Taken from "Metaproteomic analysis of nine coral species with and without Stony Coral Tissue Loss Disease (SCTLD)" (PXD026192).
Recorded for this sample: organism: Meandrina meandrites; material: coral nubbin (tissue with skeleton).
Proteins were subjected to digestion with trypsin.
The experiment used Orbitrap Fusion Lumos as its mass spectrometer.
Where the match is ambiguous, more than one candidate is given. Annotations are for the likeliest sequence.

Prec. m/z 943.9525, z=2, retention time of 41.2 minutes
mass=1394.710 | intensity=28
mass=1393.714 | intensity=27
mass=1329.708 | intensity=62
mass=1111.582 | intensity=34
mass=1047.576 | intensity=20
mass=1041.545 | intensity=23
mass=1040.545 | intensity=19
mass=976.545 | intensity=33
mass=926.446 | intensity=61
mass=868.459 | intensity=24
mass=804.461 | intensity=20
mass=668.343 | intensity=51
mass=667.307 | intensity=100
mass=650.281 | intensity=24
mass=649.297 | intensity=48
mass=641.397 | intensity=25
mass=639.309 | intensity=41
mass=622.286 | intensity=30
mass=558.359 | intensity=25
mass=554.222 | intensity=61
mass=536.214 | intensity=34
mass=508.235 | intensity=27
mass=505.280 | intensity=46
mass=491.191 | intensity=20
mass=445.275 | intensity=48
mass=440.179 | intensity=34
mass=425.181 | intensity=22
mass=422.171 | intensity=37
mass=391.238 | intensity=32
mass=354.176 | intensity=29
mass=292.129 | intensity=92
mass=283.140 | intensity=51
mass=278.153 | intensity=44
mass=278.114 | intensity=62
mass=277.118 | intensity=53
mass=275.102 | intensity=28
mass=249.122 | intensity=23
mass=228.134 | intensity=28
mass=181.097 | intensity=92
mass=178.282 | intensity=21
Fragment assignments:
445.275 y4+
558.359 y5+ +I
868.459 y7+ +YM[+15.9949]
1040.545 y9+ +TA
1111.582 y10+ +A
1393.714 y13+ +PGQ
292.129 b2+ +YQ
641.397 y6-CH4SO+
804.461 y7-CH4SO+
976.545 y9-CH4SO+
1047.576 y10-CH4SO+
1329.708 y13-CH4SO+
275.102 b2-NH3+
1041.545 y9+ isotope
1394.710 y13+ isotope
Interpretation: YQSDPGQATAYM[+15.9949]IGQLK
How sure: 90%
Alternatives: none in contention
Modifications: oxidation on M12 | Formula: C82H127N21O28S | Calculated mass: 1885.8880 Da | Intensity explained: 32% | Backbone bonds with an ion: 7 of 16 | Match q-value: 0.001 | Order taken from the database: Y1-Q2, S3-D4, P5-Q7, T9-A10, Y11-M12, G14-K17